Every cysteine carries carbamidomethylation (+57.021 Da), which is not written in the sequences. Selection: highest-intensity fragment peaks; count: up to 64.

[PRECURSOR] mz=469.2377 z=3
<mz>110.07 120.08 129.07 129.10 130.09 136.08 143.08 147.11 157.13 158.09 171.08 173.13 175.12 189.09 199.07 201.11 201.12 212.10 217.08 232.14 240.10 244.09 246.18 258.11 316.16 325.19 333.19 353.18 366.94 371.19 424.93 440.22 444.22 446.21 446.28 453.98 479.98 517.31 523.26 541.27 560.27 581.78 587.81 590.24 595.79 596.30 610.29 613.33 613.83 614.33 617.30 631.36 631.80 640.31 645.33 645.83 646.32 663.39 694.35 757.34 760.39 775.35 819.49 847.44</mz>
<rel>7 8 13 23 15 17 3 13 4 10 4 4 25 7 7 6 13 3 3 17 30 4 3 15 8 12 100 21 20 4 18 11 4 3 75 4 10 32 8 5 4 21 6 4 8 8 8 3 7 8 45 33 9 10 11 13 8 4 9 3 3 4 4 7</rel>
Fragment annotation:
333.19 → y3
446.28 → y4
631.36 → y6
517.31 → y5
240.10 → b2-H2O
175.12 → y1
353.18 → b3-H2O
232.14 → y2
258.11 → b2
201.12 → int(LS)
440.22 → b4-H2O
158.09 → y1-NH3
614.33 → y6-NH3
316.16 → y3-NH3
847.44 → y8
189.09 → int(ST)
199.07 → int(SE-H2O)
541.27 → b5-H2O
244.09 → int(EN)
171.08 → int(ST-H2O)
371.19 → b3
173.13 → int(LS-CO)
775.35 → b7
217.08 → int(SE)
760.39 → y7
757.34 → b7-H2O
Potential peptides:
#1 EQLSTSENALTGR | almost certain
Monoisotopic mass: 1404.6845 Da; Precursor error: +4.8 ppm; Matched intensity: 55%; Source protein: Aryl hydrocarbon receptor nuclear translocator (ARNT, P27540); Organism: Homo sapiens; Residues whose order the peaks leave open: E1-Q2, S4-T5

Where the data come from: Sample origin: Homo sapiens. Enzymatic digestion was performed using trypsin. MS2 fragmentation method: HCD.